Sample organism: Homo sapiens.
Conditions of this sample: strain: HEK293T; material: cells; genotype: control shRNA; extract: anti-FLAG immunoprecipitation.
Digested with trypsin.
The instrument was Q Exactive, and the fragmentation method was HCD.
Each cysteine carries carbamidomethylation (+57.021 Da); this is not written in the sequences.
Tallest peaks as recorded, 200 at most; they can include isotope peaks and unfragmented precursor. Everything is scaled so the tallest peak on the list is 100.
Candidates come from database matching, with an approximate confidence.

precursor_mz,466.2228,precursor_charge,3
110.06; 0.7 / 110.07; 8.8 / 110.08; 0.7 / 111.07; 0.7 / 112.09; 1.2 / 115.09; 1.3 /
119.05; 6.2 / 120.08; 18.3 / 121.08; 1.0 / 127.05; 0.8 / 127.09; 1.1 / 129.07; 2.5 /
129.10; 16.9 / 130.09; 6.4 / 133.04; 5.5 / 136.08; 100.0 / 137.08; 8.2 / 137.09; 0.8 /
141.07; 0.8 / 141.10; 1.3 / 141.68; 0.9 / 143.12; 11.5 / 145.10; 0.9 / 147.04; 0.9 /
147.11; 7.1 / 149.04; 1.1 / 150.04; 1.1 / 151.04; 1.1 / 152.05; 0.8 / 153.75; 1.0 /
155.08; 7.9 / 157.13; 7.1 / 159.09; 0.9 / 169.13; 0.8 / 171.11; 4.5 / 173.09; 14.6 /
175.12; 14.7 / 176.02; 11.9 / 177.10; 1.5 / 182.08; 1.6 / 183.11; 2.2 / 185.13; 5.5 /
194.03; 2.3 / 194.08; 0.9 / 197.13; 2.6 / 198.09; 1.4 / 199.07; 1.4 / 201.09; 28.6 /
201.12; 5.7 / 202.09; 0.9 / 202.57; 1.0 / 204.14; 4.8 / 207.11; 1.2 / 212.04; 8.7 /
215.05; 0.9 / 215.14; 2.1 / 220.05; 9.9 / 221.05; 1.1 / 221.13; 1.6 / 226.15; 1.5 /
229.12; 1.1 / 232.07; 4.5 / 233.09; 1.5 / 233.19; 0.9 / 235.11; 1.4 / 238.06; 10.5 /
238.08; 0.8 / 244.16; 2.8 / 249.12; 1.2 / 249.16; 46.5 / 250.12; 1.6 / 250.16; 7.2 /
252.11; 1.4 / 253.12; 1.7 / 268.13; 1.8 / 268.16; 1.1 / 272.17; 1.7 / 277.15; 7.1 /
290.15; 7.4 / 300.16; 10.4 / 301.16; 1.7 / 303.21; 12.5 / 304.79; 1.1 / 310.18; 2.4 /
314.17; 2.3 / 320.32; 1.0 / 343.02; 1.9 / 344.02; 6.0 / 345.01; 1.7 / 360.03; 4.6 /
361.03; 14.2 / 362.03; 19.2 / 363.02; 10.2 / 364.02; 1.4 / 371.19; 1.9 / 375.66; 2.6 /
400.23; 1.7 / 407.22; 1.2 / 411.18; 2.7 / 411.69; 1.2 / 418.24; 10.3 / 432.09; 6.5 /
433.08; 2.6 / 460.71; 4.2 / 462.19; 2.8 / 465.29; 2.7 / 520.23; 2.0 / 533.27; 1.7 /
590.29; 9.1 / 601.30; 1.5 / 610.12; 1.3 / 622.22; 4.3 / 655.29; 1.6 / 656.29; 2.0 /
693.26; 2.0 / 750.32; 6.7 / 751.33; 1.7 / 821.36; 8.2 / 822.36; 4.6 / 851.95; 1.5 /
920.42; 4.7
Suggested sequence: YLAEVACGDDRK
Assignment confidence: 99%
PTMs: only the fixed ones
Chemical formula: C58H93N17O21S
Error: +0.9 ppm
Bonds covered: 8 of 11
Taxon: Homo sapiens
Stretches of unproven order: Y1-L2, A3-E4, G8-D9
Labelled peaks:
ion	m/z
y1	147.11
y2	303.21
y3	418.24
y5	590.29
y6	750.32
y6(2+)	375.66
y7	821.36
y7(2+)	411.18
y8	920.42
y8(2+)	460.71
b2	277.15
y1-18	129.10
y1-17	130.09
y3-18	400.23
a2	249.16
int(AEV)	300.16
int(LAE)	314.17
int(AEVA)	371.19
imm. R-17	112.09
imm. C(cam)	133.04
imm. Y	136.08
imm. Y+i	137.08
a2+i	250.16
int(AEV)+i	301.16
y7(2+)+i	411.69
y6+i	751.33
y7+i	822.36